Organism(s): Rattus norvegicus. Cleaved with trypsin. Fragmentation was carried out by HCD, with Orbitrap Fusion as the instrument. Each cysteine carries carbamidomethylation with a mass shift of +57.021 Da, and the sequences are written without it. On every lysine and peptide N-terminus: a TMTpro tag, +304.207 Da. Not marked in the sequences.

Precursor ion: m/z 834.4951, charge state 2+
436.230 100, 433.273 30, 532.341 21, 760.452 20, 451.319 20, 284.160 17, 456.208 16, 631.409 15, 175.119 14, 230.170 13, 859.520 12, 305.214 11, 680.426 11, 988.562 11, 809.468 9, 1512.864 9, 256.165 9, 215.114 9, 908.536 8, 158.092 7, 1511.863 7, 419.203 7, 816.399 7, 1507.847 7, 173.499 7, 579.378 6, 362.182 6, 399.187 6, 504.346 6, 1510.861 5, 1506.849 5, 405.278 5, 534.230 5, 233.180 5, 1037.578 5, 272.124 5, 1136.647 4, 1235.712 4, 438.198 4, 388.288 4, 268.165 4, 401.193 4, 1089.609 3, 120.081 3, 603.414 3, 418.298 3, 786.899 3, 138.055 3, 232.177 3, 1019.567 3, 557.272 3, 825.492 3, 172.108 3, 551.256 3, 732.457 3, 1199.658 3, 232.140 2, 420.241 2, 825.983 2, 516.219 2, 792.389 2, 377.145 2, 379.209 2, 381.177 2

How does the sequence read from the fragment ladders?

Precursor at m/z 834.4951 and 2+, hence neutral mass 1666.976 Da.

Stepping through the y ions from the C-terminus, beginning from water plus a proton (19.018):
y1 451.319: +432.301 = K(+304.21)
y2 579.378: +128.059 = Q
y3 680.426: +101.048 = T
y4 809.468: +129.042 = E
y5 908.536: +99.068 = V
y6 1037.578: +129.042 = E
y7 1136.647: +99.069 = V
y8 1235.712: +99.065 = V
Taking the last y ion from MH+ leaves 432.27 = Q with the terminal +304.21

b series, read from the N-terminus, beginning at a proton (1.007):
b1 433.273: +432.266 = Q with the terminal +304.21
b2 532.341: +99.068 = V
b3 631.409: +99.068 = V
b4 760.452: +129.043 = E
b5 859.520: +99.068 = V
b6 988.562: +129.042 = E
b7 1089.609: +101.047 = T
Taking water and the last b ion from MH+ leaves 560.36 = a mass that would fit K(+304.21) + Q

Peptide: QVVEVETQK | calculated mass: 1666.975 Da.

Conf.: 0.99
Fragment matches: 305.214 -> tag ion; 405.278 -> a1; 433.273 -> b1; 451.319 -> y1; 504.346 -> a2; 532.341 -> b2; 579.378 -> y2; 603.414 -> a3; 631.409 -> b3; 680.426 -> y3; 732.457 -> a4; 760.452 -> b4; 809.468 -> y4; 825.492 -> prec-H2O++; 825.983 -> prec-NH3++; 859.520 -> b5; 908.536 -> y5; 988.562 -> b6; 1019.567 -> y6-H2O; 1037.578 -> y6; 1089.609 -> b7; 1136.647 -> y7; 1199.658 -> b8-H2O; 1235.712 -> y8